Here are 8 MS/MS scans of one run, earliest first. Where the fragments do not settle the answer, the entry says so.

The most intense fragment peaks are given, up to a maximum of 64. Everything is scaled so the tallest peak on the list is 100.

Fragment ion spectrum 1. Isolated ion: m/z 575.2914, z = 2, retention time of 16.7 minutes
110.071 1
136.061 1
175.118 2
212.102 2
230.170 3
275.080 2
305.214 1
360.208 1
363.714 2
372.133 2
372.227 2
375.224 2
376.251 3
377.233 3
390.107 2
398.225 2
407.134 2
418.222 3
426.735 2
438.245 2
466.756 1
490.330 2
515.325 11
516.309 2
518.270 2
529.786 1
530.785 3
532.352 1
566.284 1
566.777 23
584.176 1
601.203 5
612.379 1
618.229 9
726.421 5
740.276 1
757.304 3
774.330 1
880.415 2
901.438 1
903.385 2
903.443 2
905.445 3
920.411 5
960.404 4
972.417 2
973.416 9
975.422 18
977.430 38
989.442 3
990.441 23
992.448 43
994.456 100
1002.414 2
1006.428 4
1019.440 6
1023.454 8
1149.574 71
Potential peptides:
1. (+304.21)-ARPNC(+57.02)GGN: 35%
2. something unlisted: 65%
Marked peaks: 1149.574 precursor; 566.777 precursor-NH3²⁺; 515.325 b2-NH3; 618.229 y6; 726.421 b4-NH3; 601.203 y6-NH3; 757.304 y7-NH3; 376.251 b1; 390.107 y4-NH3; 363.714 b4-NH3²⁺; 372.227 b4²⁺; 407.134 y4; 774.330 y7; 566.284 precursor-H2O²⁺; 305.214 tag ion; 612.379 b3-NH3; 532.352 b2

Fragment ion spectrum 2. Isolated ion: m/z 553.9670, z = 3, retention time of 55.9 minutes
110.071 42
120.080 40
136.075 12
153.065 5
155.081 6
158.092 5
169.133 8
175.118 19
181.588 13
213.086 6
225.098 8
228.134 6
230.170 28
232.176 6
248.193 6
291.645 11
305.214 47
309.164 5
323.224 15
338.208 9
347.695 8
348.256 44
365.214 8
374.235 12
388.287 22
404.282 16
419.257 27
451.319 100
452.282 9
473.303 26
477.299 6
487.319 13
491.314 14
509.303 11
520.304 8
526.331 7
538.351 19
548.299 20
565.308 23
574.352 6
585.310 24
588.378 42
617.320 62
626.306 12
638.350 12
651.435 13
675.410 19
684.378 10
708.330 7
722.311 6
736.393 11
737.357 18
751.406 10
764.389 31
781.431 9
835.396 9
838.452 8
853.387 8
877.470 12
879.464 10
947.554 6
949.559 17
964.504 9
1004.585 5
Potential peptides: none found

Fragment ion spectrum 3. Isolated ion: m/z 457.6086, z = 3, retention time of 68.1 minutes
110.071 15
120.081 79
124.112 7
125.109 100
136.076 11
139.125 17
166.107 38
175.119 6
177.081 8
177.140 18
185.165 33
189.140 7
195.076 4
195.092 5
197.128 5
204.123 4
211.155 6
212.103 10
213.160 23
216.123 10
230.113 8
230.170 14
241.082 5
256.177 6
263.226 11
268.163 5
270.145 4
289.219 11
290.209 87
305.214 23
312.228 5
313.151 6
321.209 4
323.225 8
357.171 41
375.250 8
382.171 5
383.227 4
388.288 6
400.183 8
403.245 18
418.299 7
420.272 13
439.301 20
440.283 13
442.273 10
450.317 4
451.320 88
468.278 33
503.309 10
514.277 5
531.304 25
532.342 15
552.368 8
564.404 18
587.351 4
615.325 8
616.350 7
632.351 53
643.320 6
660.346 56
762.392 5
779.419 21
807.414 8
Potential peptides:
1. RVFQEFIK(+304.21): 99%
Marked peaks: 451.320 y1; 120.081 b2-NH3²⁺; 660.346 b5; 632.351 a5; 531.304 b4; 305.214 tag ion; 779.419 a6; 564.404 y2; 403.245 b3; 503.309 a4; 375.250 a3; 807.414 b6; 256.177 b2; 643.320 b5-NH3; 514.277 b4-NH3

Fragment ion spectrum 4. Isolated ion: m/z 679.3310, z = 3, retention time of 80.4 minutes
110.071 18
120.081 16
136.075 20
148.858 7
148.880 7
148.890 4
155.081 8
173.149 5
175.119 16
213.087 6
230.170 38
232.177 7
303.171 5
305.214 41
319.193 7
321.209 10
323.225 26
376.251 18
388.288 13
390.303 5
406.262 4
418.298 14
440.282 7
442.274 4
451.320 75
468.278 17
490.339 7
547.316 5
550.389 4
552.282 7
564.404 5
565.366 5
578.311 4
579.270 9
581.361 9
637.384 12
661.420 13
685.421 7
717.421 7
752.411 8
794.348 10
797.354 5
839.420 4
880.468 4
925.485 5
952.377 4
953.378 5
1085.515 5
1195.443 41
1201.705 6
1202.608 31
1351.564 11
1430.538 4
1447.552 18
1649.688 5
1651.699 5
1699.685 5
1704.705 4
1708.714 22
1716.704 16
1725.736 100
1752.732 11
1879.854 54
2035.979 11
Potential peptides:
1. (+304.21)-YLMEEDEDAYK(+304.21), carrying a sodium ion in place of a proton (+21.982 Da) at an undetermined site: 90%
Marked peaks: 451.320 y1; 305.214 tag ion; 136.075 immonium Y; 468.278 b1; 1351.564 b8; 2035.979 precursor; 581.361 b2; 440.282 a1; 685.421 y3; 1085.515 b6

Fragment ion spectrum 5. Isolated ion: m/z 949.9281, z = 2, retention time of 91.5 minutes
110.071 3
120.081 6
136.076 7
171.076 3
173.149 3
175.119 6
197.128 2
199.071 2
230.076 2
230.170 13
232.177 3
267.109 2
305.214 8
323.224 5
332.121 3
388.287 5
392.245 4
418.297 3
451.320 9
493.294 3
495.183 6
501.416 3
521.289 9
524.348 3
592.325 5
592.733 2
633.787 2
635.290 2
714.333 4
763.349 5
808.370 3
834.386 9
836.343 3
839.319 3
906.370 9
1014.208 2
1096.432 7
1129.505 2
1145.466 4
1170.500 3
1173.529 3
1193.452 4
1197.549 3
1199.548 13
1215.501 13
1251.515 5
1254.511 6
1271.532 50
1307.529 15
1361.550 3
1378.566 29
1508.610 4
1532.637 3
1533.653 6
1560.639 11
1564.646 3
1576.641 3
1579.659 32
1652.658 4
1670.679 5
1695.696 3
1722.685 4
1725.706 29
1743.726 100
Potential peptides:
1. (+304.21)-SEAPNWATQDSGFY + a sodium ion in place of a proton (+21.982 Da) (site open): 40%
2. something unlisted: 60%
Marked peaks: 1378.566 y12; 1307.529 y11; 521.289 b2; 305.214 tag ion; 136.076 immonium Y; 1096.432 y9; 120.081 immonium F; 592.325 b3; 392.245 b1; 1193.452 y10-NH3; 493.294 a2; 839.319 y7; 1361.550 y12-NH3

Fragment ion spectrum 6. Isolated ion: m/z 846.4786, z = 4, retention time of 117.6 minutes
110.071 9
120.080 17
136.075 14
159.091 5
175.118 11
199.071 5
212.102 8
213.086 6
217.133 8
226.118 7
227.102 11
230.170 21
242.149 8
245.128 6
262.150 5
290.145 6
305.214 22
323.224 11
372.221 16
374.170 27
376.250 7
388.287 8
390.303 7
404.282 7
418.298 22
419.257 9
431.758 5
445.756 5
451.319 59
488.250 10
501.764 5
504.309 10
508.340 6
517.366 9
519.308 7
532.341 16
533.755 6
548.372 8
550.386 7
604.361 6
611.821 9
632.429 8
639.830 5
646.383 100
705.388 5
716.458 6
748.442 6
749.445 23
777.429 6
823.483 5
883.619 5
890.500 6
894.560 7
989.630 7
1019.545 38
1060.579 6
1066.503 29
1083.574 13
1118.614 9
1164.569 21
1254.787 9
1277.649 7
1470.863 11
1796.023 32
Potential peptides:
1. (+304.21)-NLNPFEVLQIDPEVTDEEIK(+304.21)K(+304.21): 99%
Marked peaks: 646.383 b3; 451.319 y1; 1019.545 b6; 1796.023 y10; 374.170 PFE internal; 305.214 tag ion; 120.080 immonium F; 532.341 b2; 1470.863 y7; 419.257 b1; 1254.787 y5; 1118.614 b7; 890.500 b5; 883.619 y2

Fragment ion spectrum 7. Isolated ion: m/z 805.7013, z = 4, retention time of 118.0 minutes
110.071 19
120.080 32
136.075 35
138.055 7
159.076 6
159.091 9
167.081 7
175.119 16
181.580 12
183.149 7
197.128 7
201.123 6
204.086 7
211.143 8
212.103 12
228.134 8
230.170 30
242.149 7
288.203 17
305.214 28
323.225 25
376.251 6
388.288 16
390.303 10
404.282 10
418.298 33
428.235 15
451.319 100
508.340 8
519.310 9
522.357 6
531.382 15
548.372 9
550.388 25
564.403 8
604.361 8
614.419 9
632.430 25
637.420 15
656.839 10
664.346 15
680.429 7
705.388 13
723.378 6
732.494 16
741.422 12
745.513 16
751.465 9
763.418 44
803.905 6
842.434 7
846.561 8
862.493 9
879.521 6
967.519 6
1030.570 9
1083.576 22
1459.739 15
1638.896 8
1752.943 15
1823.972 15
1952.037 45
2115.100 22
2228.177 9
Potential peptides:
1. (+304.21)-IITITGTQDQIQNAQYLLQNSVK(+304.21) plus a sodium ion in place of a proton (+21.982 Da), site not determined: 90%
Marked peaks: 451.319 y1; 1952.037 b15; 136.075 immonium Y; 418.298 b1; 305.214 tag ion; 550.388 y2; 632.430 b3; 2115.100 b16; 745.513 b4; 1823.972 b14; 531.382 b2; 1752.943 b13; 637.420 y3; 390.303 a1; 614.419 b3-H2O; 2228.177 b17; 751.465 y4; 862.493 y5-NH3; 1638.896 b12; 846.561 b5; 242.149 QI internal; 879.521 y5; 159.076 TG internal

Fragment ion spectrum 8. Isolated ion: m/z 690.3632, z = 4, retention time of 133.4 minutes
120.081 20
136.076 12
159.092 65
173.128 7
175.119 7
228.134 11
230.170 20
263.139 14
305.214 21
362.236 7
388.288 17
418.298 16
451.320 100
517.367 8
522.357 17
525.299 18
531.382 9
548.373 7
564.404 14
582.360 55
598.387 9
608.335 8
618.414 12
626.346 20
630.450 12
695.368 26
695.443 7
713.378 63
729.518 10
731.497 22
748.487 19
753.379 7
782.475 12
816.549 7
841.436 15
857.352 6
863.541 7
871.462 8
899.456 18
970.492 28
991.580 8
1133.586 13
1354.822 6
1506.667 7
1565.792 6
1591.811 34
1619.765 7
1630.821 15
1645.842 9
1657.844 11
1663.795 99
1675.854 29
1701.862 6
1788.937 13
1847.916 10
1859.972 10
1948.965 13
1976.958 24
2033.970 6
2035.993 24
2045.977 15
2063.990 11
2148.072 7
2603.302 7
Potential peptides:
1. (+304.21)-GYTSWAIGLSVADLAESIMK(+304.21) with a calcium ion in place of two protons (+37.947 Da); the site is not settled: 90%
Marked peaks: 451.320 y1; 1663.795 b13; 159.092 immonium W; 713.378 b4; 582.360 y2; 1675.854 y13; 970.492 b6; 695.368 b4-H2O; 2035.993 a17; 1976.958 b16; 305.214 tag ion; 626.346 b3; 525.299 b2; 899.456 b5; 2045.977 b17-H2O; 1788.937 y14; 1948.965 a16; 136.076 immonium Y; 782.475 y4; 2063.990 b17; 1657.844 y13-H2O; 1859.972 y15; 1847.916 b15; 608.335 b3-H2O; 871.462 a5; 753.379 y11²⁺; 362.236 b1; 695.443 y3

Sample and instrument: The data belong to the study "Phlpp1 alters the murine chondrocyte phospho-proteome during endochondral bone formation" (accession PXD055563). This sample is of Mus musculus origin. Recorded for this sample: material: chondrocytes; extract: total protein (unenriched); fraction: 06. enzyme=trypsin. The spectra were recorded on Orbitrap Fusion Lumos.